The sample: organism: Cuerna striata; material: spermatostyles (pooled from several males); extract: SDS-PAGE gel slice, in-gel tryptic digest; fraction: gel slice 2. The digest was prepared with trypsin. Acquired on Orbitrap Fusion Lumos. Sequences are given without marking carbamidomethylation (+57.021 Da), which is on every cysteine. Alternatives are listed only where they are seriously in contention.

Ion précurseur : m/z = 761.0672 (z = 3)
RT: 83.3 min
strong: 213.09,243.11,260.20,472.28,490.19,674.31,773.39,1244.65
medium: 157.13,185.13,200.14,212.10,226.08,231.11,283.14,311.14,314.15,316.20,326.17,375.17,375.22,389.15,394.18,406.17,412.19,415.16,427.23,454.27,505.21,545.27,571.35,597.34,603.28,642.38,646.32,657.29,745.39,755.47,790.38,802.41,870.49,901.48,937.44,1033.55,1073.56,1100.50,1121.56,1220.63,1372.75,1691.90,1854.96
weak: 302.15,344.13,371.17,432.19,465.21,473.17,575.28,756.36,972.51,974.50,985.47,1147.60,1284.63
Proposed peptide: LANQYFTAKPNYDIAVPDIK
P(correct): 99%
Calculated monoisotopic mass: 2280.1790 Da
Precursor mass error: +0.3 ppm
Share of listed intensity explained: 70%
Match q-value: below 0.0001
Fragment ions: y4 472.28; y11 1244.65; y2 260.20; internal PNYD 490.19; internal PNYDIA 674.31; internal PD 213.09; internal NQ 243.11; b2 185.13; y6 642.38; internal PNYDI 603.28; internal PDI 326.17; y12 1372.75; y5 571.35; internal AK 200.14; internal NQY 406.17; internal PNY 375.17; y8 870.49; y7 755.47; internal PN 212.10; internal YF-CO 283.14; internal YFT-H2O 394.18; y15 1691.90; internal YFT 412.19; internal ANQ 314.15; internal YF 311.14; b4 427.23; y9 1033.55; y3 375.22; y16 1854.96; y4-H2O 454.27; y10 1147.60